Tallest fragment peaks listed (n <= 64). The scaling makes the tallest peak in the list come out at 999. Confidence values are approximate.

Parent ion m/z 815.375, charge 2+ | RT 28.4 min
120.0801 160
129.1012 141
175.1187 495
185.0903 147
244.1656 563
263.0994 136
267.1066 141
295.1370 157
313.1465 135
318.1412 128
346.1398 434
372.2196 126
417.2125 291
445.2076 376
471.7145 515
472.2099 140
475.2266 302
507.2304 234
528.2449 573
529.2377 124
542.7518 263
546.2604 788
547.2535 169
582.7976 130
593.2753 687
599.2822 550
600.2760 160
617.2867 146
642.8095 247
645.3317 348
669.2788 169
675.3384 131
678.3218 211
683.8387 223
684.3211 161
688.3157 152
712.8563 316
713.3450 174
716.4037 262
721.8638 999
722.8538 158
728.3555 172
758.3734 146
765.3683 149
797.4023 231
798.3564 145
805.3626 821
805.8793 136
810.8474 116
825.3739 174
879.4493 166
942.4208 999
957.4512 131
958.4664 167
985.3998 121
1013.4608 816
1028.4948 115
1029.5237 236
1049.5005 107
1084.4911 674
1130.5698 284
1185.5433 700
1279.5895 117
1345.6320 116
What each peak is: [(175.12, "y1+ +R"), (475.23, "y4+ +GNE"), (645.33, "y6+ +VA"), (805.36, "y7+ +C(cam)"), (942.42, "y8+ +H"), (471.71, "y8++"), (1013.46, "y9+ +A"), (507.23, "y9++"), (1185.54, "y11+ +TA"), (593.28, "y11++"), (642.81, "y12++ +V"), (678.32, "y13++ +A"), (346.14, "b3+ +(pyro)-QYA"), (445.21, "b4+ +V"), (546.26, "b5+ +T"), (617.29, "b6+ +A"), (1084.49, "b10+"), (542.75, "b10++"), (528.24, "b5-H2O+"), (599.28, "b6-H2O+"), (318.14, "a3+"), (417.21, "a4+")]
Matches:
* (pyro)-QYAVTAAHC(cam)VAGNER (0.99)
Chemical formula: C68H104N22O23S | Calculated monoisotopic mass: 1628.7365 Da | From protein: Peptidase S1 domain-containing protein (PSYICH_LOCUS4044, A0A9P0GAJ6) | Residues whose order the peaks leave open: Q1-Y2, G12-E14

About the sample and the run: Species sampled: Psylliodes chrysocephalus. The sample: material: whole body, adult females (pool of 4). Protease for the digest: trypsin. The mass spectrometer used was Q Exactive, with HCD as the fragmentation method.